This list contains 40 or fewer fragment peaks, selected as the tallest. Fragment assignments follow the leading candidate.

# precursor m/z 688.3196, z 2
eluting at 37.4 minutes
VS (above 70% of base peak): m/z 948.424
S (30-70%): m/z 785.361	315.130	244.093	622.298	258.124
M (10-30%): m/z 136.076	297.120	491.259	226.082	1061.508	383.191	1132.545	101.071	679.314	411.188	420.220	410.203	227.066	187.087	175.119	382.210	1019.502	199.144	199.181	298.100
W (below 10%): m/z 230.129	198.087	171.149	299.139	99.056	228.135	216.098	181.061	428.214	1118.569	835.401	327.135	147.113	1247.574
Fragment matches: 175.119 y1 +R, 420.220 y4 +GTS, 491.259 y5 +A, 622.298 y6 +M, 785.361 y7 +Y, 948.424 y8 +Y, 1061.508 y9 +I, 1132.545 y10 +A, 1247.574 y11 +D, 244.093 b2 +QD, 315.130 b3 +A, 428.214 b4 +I, 226.082 b2-18, 227.066 b2-17, 297.120 b3-18, 298.100 b3-17, 410.203 b4-18, 411.188 b4-17, 101.071 a1, 216.098 a2, 679.314 p-18^2, 299.139 int YY-28, 327.135 int YY, 136.076 immonium Y
Call: QDAIYYMAGTSR, high, 99%
Chemical formula: C59H90N16O20S | Mass error: +0.6 ppm | Explained intensity: 77% | Bonds covered: 9 of 11 | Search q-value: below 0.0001

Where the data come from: The peptides come from proteins digested with trypsin. Fragmentation | HCD.